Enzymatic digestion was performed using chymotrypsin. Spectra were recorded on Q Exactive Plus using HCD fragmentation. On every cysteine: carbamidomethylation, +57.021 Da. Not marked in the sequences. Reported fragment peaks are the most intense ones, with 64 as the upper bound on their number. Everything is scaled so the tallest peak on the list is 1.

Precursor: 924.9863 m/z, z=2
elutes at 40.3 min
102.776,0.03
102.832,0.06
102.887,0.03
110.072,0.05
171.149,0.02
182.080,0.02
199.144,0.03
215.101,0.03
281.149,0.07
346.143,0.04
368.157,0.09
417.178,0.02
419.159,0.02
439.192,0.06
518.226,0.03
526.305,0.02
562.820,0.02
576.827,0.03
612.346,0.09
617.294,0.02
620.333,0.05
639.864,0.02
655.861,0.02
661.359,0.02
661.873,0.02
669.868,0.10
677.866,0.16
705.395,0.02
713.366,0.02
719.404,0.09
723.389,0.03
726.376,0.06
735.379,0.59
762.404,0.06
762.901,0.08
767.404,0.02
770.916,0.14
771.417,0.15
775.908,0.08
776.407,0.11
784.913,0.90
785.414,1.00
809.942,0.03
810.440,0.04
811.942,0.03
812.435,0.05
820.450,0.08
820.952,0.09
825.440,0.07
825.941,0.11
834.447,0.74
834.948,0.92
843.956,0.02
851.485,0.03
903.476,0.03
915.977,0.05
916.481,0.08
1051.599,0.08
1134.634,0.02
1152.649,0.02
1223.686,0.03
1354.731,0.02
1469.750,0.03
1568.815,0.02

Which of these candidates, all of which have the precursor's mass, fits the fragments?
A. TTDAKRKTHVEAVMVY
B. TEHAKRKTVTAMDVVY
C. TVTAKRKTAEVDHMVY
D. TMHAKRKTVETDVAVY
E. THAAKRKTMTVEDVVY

B
Matching the b and y ions to the spectrum gives 7 for A, 20 for B, 6 for C, 5 for D and 9 for E.

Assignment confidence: high, 99%
Fragment ions: 785.414 b14 2+ isotope, 834.948 b15 2+ isotope, 784.913 b14 2+, 834.447 b15 2+, 735.379 b13 2+, 677.866 b12 2+, 825.941 b15-NH3 2+, 776.407 b14-NH3 2+, 368.157 b3, 612.346 b11 2+, 916.481 prec-H2O 2+ isotope, 775.908 b14-H2O 2+, 1051.599 b9, 825.440 b15-H2O 2+, 281.149 y2, 726.376 b13-H2O 2+, 439.192 b4, 110.072 imm. H, 915.977 prec-H2O 2+, 810.440 y14 2+ isotope, 346.143 int(MDV), 199.144 int(VV), 851.485 b7, 1469.750 b13, 576.827 b10 2+, 809.942 y14 2+, 1223.686 b11, 215.101 int(DV), 723.389 b6, 1134.634 b10-H2O, 182.080 y1, 419.159 int(TAMD), 1568.815 b14, 1152.649 b10, 1354.731 b12, 526.305 b9 2+, 171.149 int(VV-CO), 417.178 int(AMDV)